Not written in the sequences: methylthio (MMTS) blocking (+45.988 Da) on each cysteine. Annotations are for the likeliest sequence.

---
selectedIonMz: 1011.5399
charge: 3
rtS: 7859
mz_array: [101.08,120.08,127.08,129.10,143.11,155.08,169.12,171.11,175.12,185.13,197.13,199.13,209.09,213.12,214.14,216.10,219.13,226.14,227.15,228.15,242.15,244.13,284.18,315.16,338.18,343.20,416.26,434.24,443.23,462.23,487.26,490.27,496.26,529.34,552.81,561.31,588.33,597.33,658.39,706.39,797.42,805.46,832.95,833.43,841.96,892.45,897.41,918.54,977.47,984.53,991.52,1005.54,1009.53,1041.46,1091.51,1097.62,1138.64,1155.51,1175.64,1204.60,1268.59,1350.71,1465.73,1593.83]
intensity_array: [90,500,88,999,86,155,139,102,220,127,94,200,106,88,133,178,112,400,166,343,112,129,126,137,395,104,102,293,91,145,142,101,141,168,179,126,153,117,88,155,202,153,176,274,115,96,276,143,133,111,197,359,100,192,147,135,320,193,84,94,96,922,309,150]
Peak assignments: 175.12 is y1 +R | 416.26 is y3 +LQ | 529.34 is y4 +I | 658.39 is y5 +E | 805.46 is y6 +F | 918.54 is y7 +L | 1138.64 is y9 +GY | 1350.71 is y11 +PD | 1465.73 is y12 +D | 1593.83 is y13 +K | 797.42 is y13^2 | 1009.53 is b11 | 597.33 is b13^2 +IA | 841.96 is b17^2 | 561.31 is y9-17^2 | 209.09 is b2-18 | 462.23 is b5-18 | 892.45 is b10-18 | 991.52 is b11-18 | 496.26 is b11-18^2 | 552.81 is b12-18^2 | 1175.64 is b13-18 | 588.33 is b13-18^2 | 832.95 is b17-18^2 | 1005.54 is precursor-18^3 | 197.13 is PV internal | 244.13 is KD internal | 343.20 is VKD internal | 490.27 is FVKD internal | 120.08 is imm(F)
Best match: EPGPVKGGSTVIAFVKDPDGYLFEILQR
Estimated confidence: 0.90
Runners-up: nothing close
Mods: none; Formula: C140H218N34O41; Monoisotopic mass: 3031.6019 Da; Backbone bonds with an ion: 12 of 27; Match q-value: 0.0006; Neutral mass: 3031.598 Da

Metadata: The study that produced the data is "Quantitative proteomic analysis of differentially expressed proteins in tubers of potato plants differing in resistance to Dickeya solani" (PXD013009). Organism of origin: Solanum tuberosum. Experimental condition: material: tuber tissue. Proteolysis was carried out with trypsin. For these measurements the instrument was Q Exactive.